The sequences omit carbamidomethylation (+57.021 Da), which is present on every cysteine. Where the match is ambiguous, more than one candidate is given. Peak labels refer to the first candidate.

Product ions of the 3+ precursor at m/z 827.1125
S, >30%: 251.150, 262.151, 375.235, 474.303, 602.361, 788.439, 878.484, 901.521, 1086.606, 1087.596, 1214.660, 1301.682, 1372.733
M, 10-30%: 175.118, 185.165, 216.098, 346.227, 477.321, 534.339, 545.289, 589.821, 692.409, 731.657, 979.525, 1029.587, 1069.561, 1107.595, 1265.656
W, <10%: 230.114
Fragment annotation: {"y1": 175.12, "internal SQ": 216.10, "internal TQ": 230.11, "b2": 251.15, "y2": 262.15, "b3-H2O": 346.23, "y3": 375.24, "y4": 474.30, "b4": 477.32, "b5": 534.34, "b10-H2O²⁺": 545.29, "b11²⁺": 589.82, "y5": 602.36, "b7": 692.41, "y6": 788.44, "b8": 878.48, "y7": 901.52, "b9": 979.53, "y8": 1029.59, "y9": 1086.61, "b10": 1107.60, "y10": 1214.66, "b12": 1265.66, "y11": 1301.68, "y12": 1372.73}
Interpretation: HLLLGGTWTQASQGQLWQVLSR
Conf.: confident, 99%
Formula: C112H175N33O31
Share of listed intensity explained: 90%
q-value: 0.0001

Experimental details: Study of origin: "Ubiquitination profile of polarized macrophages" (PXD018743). Sample organism: Mus musculus. Recorded for this sample: material: macrophages; treatment: interleukin-4; extract: K-ε-GG ubiquitin remnant peptide enrichment. enzyme=trypsin. Tandem mass spectra were obtained on Q Exactive by means of HCD fragmentation.